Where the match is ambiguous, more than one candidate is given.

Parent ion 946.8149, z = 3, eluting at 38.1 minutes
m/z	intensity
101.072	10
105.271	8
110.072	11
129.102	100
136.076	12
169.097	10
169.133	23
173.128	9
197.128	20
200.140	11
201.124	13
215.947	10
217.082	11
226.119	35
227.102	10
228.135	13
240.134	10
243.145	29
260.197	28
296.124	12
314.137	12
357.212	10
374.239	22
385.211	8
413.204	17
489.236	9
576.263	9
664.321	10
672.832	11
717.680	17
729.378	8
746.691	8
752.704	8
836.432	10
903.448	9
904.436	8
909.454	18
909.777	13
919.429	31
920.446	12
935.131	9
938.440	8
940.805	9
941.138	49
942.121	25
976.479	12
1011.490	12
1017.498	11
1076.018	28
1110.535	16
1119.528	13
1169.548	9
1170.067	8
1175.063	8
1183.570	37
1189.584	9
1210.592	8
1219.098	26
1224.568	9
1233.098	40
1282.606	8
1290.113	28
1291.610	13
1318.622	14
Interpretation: RKVQHEMEEAQERADIAESQVNKL
Match confidence: very likely
Modifications: none; Formula: C117H196N38O42S; Calculated mass: 2837.4090 Da; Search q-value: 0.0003; Observed mass: 2837.423 Da; Stretches of unproven order: R1-E9, A10-D15, I16-A17, K23-L24
Peak assignments:
101.072	10	Q immonium
105.271	8	unknown
110.072	11	H immonium
129.102	100	unknown
136.076	12	unknown
169.097	10	unknown
169.133	23	unknown
173.128	9	unknown
197.128	20	unknown
200.140	11	unknown
201.124	13	unknown
215.947	10	unknown
217.082	11	unknown
226.119	35	unknown
227.102	10	unknown
228.135	13	unknown
240.134	10	unknown
243.145	29	unknown
260.197	28	y2
296.124	12	unknown
314.137	12	unknown
357.212	10	y3-NH3
374.239	22	y3
385.211	8	unknown
413.204	17	unknown
489.236	9	unknown
576.263	9	unknown
664.321	10	unknown
672.832	11	unknown
717.680	17	unknown
729.378	8	unknown
746.691	8	unknown
752.704	8	unknown
836.432	10	y15 2+
903.448	9	unknown
904.436	8	unknown
909.454	18	unknown
909.777	13	unknown
919.429	31	b15 2+
920.446	12	unknown
935.131	9	unknown
938.440	8	unknown
940.805	9	p-H2O 3+
941.138	49	p-NH3 3+
942.121	25	unknown
976.479	12	unknown
1011.490	12	b17 2+
1017.498	11	unknown
1076.018	28	b18 2+
1110.535	16	b19-H2O 2+
1119.528	13	b19 2+
1169.548	9	unknown
1170.067	8	unknown
1175.063	8	b20-NH3 2+
1183.570	37	b20 2+
1189.584	9	unknown
1210.592	8	unknown
1219.098	26	unknown
1224.568	9	b21-NH3 2+
1233.098	40	b21 2+
1282.606	8	unknown
1290.113	28	b22 2+
1291.610	13	unknown
1318.622	14	unknown

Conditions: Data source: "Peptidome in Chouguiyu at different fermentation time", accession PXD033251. Organism of origin: Siniperca chuatsi. Sample details: material: fermented fish (Chouguiyu); treatment: spontaneous fermentation; time: 8 days fermentation; extract: peptide extract (0.01 M HCl, ethanol deproteinised). Enzyme: none (no digestion step). Acquired on Q Exactive HF with HCD.